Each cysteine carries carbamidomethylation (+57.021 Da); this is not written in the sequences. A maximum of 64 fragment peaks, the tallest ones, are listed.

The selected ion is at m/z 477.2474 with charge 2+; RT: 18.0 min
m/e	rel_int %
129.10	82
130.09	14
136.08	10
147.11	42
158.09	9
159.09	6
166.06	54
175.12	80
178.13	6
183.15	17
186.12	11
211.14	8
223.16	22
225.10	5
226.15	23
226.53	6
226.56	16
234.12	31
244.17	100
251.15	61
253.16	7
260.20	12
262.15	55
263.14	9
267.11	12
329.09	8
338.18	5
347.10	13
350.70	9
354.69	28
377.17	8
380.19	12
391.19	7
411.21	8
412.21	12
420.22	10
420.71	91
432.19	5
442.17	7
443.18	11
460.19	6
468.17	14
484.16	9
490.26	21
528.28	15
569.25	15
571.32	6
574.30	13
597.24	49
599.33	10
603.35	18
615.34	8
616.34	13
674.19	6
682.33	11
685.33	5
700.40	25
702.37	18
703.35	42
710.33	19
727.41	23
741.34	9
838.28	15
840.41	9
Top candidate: IHECGLPK
Reliability: firm
Modified residues: only the fixed ones
Elemental formula: C41H68N12O12S
Intensity explained: 48%
Cleavages seen: 6 of 7
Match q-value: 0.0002
Protein: DNA-directed RNA polymerase subunit beta' (rpoC, A0ABX5QT54)
Residues whose order the peaks leave open: C4-G5
Marked peaks:
* 129.10 = y1-H2O
* 130.09 = y1-NH3
* 147.11 = y1
* 223.16 = a2
* 226.15 = y2-H2O
* 244.17 = y2
* 251.15 = b2
* 329.09 = int(ECG-H2O)
* 347.10 = int(ECG)
* 380.19 = b3
* 420.71 = y7²⁺
* 484.16 = int(HECG)
* 569.25 = a5
* 574.30 = y5
* 597.24 = b5
* 682.33 = a6
* 685.33 = y6-H2O
* 703.35 = y6
* 710.33 = b6
Further peaks fit a co-eluting peptide: IREEAKPLVESR (3+, m/z 476.27): y1 175.12, y2 262.15, y3 391.19, y4 490.26, b4 528.28, y5 603.35, y6 700.40, b6 727.41

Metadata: Biological source: Fervidobacterium changbaicum. Experimental condition: strain: CBS-1; genome: CP026721. Proteins were cut into peptides with trypsin. The mass spectrometer used for acquisition was Orbitrap Exploris 480.